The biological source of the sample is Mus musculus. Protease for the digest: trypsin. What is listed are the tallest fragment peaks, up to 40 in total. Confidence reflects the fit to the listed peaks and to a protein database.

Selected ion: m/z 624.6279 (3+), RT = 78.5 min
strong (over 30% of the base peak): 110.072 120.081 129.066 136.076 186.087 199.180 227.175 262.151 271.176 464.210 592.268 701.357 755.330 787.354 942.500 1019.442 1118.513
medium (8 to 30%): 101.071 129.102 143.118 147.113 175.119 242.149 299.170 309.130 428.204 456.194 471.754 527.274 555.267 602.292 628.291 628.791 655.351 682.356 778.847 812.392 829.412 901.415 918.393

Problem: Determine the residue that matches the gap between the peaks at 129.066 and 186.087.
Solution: Gap of 57.021 observed, consistent with residue mass 57.021 for glycine (G).

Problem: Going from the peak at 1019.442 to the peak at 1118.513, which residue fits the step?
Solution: Spacing 99.071 -> valine (V), residue mass 99.068.

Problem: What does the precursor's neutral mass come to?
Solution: Taking the proton mass 1.00728 off the m/z and then multiplying by 3 gives 1870.862 Da.

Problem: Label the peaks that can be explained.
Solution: 175.119 (y1 +R), 262.151 (y2 +S), 464.210 (y4 +SD), 592.268 (y5 +Q), 755.330 (y6 +Y), 918.393 (y7 +Y), 1019.442 (y8 +T), 1118.513 (y9 +V), 628.291 (y10²⁺ +H), 787.354 (y13²⁺ +FGN), 129.066 (b2 +AG), 186.087 (b3 +G), 299.170 (b4 +L), 778.847 (y13-NH3²⁺), 101.071 (a2), 271.176 (a4), 309.130 (GNH internal), 110.072 (H immonium), 120.081 (F immonium), 136.076 (Y immonium), 628.791 (y10²⁺ 13C)

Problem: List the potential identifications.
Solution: AGGLFGNHVTYYQSDSR
ID confidence: 99%

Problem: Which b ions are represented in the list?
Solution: b2, b3 and b4.